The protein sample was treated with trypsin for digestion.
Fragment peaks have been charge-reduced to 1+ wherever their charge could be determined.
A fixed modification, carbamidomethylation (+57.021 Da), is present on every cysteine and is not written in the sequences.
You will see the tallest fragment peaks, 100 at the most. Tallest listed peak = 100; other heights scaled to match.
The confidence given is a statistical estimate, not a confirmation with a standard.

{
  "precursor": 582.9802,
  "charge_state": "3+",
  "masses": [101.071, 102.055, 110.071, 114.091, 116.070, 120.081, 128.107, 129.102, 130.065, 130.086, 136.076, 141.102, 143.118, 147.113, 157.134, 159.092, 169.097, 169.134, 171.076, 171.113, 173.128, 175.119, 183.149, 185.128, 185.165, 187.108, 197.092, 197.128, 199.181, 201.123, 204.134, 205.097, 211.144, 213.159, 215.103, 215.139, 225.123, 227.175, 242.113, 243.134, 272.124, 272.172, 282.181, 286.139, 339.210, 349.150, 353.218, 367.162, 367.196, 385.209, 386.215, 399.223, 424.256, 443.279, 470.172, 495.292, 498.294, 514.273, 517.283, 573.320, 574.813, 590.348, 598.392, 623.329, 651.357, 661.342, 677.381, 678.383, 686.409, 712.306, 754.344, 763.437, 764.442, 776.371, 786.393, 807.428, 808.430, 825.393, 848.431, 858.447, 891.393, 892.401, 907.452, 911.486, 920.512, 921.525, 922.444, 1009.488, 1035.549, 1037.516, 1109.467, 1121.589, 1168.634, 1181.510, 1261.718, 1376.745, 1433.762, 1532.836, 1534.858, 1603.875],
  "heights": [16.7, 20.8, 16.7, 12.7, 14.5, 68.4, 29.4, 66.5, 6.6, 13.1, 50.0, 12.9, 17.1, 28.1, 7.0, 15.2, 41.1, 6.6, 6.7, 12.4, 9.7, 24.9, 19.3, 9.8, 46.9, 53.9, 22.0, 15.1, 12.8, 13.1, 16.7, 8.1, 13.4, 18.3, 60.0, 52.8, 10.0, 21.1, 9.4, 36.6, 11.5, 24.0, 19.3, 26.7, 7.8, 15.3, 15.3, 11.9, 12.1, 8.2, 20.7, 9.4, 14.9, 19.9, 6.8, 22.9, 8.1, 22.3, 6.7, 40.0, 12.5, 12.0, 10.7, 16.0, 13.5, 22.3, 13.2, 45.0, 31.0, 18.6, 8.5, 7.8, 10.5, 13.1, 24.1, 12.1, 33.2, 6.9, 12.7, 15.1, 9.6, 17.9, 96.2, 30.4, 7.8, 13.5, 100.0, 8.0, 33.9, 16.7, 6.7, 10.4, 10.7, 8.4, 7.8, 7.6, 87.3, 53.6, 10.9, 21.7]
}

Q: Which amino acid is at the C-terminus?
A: Lysine, i.e. K.

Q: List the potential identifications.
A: [+42.0106]-TAVGDLLKPLNSEYGK
ID confidence: 85%

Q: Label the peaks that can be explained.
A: 102.055 immonium E | 116.070 a(1) | 129.102 y(1)-H2O | 130.086 y(1)-NH3 | 136.076 immonium Y | 147.113 y(1) | 187.108 a(2) | 197.092 b(2)-H2O | 204.134 y(2) | 215.103 b(2) | 272.124 internal VGD | 286.139 internal GDL | 367.196 y(3) | 385.209 internal VGDL | 399.223 internal GDLL | 574.813 y(10)²⁺ | 907.452 y(8) | 920.512 b(9)-NH3 | 1035.549 y(9) | 1261.718 y(11) | 1376.745 y(12) | 1433.762 y(13) | 1532.836 y(14) | 1603.875 y(15)